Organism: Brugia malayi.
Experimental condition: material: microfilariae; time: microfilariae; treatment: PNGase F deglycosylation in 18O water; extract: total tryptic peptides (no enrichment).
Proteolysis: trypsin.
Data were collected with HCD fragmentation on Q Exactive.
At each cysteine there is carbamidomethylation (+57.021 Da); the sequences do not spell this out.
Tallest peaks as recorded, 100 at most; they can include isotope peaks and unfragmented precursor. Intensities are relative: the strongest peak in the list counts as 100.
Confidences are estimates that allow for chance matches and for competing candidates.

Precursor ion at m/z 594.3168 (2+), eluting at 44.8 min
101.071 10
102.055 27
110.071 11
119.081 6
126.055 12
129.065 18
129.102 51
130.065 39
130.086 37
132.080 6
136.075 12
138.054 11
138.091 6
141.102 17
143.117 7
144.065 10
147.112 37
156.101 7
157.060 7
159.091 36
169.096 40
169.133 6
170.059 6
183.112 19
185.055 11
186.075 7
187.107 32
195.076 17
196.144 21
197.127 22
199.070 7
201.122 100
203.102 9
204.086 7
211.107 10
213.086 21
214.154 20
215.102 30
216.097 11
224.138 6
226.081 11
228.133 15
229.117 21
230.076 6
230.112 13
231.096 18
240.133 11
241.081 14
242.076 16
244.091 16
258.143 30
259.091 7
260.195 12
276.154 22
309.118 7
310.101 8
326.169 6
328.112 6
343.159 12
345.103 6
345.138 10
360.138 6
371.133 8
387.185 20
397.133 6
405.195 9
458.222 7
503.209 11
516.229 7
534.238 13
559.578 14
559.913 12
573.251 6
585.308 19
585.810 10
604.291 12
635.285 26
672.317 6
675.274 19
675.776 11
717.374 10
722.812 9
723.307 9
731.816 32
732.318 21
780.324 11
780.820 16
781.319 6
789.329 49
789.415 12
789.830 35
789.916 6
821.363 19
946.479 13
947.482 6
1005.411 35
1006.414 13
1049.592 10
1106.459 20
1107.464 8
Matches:
  QITQIDNDLK [high, 90%]
Chemical formula: C50H86N14O19
Monoisotopic mass: 1186.6194 Da
Cleavages seen: 5 of 9
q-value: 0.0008
Protein match: V-type proton ATPase subunit C (bma-vha-11, A0A0K0IZV8)
Protein's organism: Brugia malayi
Precursor neutral mass: 1186.619 Da
Assigned peaks: 101.071 a1, 129.102 y1-H2O, 130.086 y1-NH3, 147.112 y1, 214.154 a2, 224.138 b2-H2O, 260.195 y2, 326.169 b3-NH3, 585.308 precursor-H2O++, 585.810 precursor-H2O++ isotope, 604.291 y5, 717.374 y6, 946.479 y8, 947.482 y8 isotope